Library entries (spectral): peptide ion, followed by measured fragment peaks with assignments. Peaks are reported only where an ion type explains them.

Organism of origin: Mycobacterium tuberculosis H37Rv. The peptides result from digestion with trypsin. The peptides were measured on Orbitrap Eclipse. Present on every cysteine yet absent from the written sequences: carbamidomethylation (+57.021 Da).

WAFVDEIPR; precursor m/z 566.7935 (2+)
120.080 19 F immonium
159.091 38 W immonium
175.119 17 y1
230.128 29 a2
255.146 7 y2-NH3
258.123 37 b2
272.172 15 y2
385.255 12 y3
405.192 11 b3
514.299 26 y4
629.327 50 y5
728.394 47 y6
875.463 100 y7
946.500 48 y8
Confidence in the match: secure, 99%

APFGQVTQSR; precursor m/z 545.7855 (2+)
120.080 100 F immonium
141.101 14 a2
158.091 14 y1-NH3
175.118 73 y1
510.264 24 y9^2
590.322 14 y5
775.402 29 y7
922.462 24 y8
Confidence in the match: secure, 99%